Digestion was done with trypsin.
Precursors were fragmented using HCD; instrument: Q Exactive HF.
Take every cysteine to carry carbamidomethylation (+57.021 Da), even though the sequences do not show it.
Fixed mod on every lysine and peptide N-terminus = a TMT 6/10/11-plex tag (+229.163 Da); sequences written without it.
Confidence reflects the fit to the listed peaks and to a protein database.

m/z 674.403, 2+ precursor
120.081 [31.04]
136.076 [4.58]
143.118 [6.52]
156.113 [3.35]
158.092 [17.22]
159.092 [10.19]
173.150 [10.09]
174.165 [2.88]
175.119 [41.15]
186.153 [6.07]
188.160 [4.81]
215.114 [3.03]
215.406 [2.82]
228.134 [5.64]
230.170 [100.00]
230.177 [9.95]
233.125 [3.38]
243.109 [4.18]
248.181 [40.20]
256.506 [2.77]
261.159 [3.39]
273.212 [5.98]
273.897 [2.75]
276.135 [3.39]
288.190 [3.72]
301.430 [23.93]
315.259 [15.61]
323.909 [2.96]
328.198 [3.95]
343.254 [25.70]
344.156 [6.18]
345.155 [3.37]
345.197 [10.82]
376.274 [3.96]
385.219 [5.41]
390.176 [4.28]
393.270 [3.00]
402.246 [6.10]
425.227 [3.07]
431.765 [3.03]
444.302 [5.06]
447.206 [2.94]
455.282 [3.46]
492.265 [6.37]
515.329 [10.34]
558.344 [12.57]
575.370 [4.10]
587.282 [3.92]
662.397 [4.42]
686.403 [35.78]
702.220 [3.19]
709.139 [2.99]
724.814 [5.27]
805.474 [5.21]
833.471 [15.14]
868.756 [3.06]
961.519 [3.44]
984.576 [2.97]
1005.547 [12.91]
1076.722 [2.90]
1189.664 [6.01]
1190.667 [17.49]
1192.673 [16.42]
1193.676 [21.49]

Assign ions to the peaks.
mz,ion
230.170,whole tag
175.119,y1
686.403,b4
120.081,immonium F
343.254,b1
158.092,y1-NH3
315.259,a1
833.471,b5
1005.547,y9
558.344,b3
515.329,y5
344.156,internal TNQ
402.246,y4
228.134,internal LGG
385.219,y4-NH3
805.474,a5
444.302,b2
662.397,y6
390.176,internal NQF
328.198,y3-NH3

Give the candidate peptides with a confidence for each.
LTNQFLGGLR (prob. 99%)

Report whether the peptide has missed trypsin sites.
No missed cleavages.

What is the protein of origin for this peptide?
Synaptotagmin-like protein 2 (Sytl2, Q99N50), residues 888 to 897.

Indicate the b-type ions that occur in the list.
b1, b2, b3, b4 and b5.

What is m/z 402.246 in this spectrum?
The ion y4 accounts for m/z 402.246: the last 4 residues (GGLR), charge 1+.